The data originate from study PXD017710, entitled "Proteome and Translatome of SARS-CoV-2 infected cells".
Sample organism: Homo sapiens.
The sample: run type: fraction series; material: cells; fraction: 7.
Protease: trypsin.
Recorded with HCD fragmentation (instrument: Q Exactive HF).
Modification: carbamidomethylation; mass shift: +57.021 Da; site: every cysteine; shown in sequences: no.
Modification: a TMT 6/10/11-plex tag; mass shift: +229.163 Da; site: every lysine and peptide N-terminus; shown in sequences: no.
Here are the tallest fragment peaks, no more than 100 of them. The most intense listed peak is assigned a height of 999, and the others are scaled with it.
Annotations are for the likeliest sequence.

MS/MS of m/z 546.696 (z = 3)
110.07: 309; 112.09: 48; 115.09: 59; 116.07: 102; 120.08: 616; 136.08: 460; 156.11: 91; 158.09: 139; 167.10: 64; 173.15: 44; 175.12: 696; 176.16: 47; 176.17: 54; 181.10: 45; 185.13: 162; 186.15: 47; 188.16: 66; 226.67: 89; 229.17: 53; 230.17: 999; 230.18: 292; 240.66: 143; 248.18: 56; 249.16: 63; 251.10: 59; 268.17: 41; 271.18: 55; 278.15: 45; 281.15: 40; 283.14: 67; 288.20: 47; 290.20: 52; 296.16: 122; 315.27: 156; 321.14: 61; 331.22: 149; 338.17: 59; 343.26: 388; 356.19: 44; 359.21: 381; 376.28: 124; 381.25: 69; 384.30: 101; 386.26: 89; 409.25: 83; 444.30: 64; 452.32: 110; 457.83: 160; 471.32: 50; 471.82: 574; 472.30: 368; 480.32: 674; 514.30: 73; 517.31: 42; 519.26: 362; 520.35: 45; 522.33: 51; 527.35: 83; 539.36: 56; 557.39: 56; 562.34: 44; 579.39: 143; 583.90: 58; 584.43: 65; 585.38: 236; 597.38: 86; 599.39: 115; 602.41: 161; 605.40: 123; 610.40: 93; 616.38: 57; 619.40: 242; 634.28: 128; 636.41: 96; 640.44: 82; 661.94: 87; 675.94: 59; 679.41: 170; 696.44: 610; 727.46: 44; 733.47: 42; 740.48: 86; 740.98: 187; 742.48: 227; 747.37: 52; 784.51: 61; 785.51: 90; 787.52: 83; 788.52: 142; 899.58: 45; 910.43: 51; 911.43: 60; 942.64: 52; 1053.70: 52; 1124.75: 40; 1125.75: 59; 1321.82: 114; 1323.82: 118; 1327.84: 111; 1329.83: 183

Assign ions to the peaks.
175.12: y1
288.20: y2
599.39: y5
696.44: y6
1053.70: y7
527.35: y7++
583.90: y8++
640.44: y9++
359.21: b1
472.30: b2
585.38: b3
942.64: b4
471.82: b4++
520.35: b5++
619.40: b7++
675.94: b8++
158.09: y1-NH3
271.18: y2-NH3
679.41: y6-NH3
610.40: b7-H2O++
331.22: a1
444.30: a2
557.39: a3
278.15: int(PPT-H2O)
296.16: int(PPT)
409.25: int(PPTI)
522.33: int(PPTIL)
584.43: int(LIK)
112.09: imm(R-NH3)
230.17: whole tag

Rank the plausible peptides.
ELIKPPTILR
Match probability: 0.99

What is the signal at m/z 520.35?
The identity of the m/z 520.35 peak is b5++: the first 5 residues (ELIKP), charge 2+.

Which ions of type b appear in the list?
b1, b2, b3, b4, b5, b7 and b8.

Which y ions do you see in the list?
y1, y2, y5, y6, y7, y8 and y9.

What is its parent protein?
AP-3 complex subunit mu-1 (AP3M1, Q9Y2T2), residues 132 to 141 (shared; other genes: 1).